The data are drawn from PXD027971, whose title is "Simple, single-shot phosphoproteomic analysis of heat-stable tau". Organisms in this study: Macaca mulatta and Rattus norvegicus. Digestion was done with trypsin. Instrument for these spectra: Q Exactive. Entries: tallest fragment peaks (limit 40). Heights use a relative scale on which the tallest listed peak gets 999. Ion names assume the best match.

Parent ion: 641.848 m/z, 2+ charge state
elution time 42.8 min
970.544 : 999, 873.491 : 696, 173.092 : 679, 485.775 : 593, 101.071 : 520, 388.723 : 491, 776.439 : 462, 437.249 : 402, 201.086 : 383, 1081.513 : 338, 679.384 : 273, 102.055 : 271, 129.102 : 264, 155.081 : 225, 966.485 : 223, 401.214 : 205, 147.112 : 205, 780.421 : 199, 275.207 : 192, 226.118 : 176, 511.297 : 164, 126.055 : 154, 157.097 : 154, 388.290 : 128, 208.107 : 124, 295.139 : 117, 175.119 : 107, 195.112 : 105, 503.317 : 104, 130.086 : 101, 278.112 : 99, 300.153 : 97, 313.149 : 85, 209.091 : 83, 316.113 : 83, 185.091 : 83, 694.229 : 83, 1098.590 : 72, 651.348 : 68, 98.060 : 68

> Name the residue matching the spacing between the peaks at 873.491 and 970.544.
Gap of 97.053 observed, consistent with residue mass 97.053 for proline (P).

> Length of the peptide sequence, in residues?
Its length is 13 residues.

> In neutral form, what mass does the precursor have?
Take the m/z, subtract 1.00728, multiply what remains by 2, and you get 1281.681 Da.

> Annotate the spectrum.
175.119 → y1 +R
511.297 → y5
679.384 → y7 +PA
776.439 → y8 +P
388.723 → y8^2
873.491 → y9 +P
437.249 → y9^2
970.544 → y10 +P
485.775 → y10^2
185.091 → b2 +SP
313.149 → b3 +Q
295.139 → b3-H2O
157.097 → a2
195.112 → int. PP
226.118 → int. PQ
101.071 → Q immonium

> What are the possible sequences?
SPQPPPPAPAPAR 99%

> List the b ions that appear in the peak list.
b2 and b3.

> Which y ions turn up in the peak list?
y1, y5, y7, y8, y9 and y10.

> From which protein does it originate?
VGF nerve growth factor inducible (VGF, F6QHR1, Macaca mulatta), residues 505 to 517.